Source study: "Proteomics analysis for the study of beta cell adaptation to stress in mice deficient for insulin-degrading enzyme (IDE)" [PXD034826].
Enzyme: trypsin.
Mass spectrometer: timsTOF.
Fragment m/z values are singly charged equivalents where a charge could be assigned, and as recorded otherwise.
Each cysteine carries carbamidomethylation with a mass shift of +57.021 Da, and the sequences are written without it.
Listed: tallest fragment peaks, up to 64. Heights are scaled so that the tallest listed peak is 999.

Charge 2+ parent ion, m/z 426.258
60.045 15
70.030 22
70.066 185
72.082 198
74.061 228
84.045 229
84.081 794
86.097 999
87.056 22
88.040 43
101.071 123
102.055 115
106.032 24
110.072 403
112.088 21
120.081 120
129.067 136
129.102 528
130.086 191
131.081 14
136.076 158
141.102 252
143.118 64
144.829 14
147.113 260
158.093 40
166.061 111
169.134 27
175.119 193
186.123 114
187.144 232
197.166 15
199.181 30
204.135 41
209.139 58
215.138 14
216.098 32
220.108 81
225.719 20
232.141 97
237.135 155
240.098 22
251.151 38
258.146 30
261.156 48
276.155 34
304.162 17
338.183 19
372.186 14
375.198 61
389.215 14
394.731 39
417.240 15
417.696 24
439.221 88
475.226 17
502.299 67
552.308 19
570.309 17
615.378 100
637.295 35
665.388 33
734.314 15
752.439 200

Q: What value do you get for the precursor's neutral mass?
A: By the relation M = (m/z − 1.00728) × 2, M is 850.501 Da.

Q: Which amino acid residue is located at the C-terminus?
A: K, lysine.

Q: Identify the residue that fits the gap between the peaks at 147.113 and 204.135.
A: Here the gap is 57.022, a match for glycine (G) with its residue mass of 57.021.

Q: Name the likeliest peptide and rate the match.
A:
#1 VHLLQGGK (99%)

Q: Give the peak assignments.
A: 86.097 [imm. L/I], 84.081 [imm. K-NH3], 129.102 [y1-H2O], 110.072 [imm. H], 147.113 [y1], 84.045 [imm. Q-NH3], 752.439 [y7], 72.082 [imm. V], 130.086 [y1-NH3], 237.135 [b2], 101.071 [imm. Q], 186.123 [y2-H2O], 615.378 [y6], 502.299 [y5], 209.139 [a2], 261.156 [y3], 204.135 [y2], 372.186 [y4-NH3], 389.215 [y4]

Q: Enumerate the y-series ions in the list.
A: y1, y2, y3, y4, y5, y6 and y7.

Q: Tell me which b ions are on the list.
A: b2.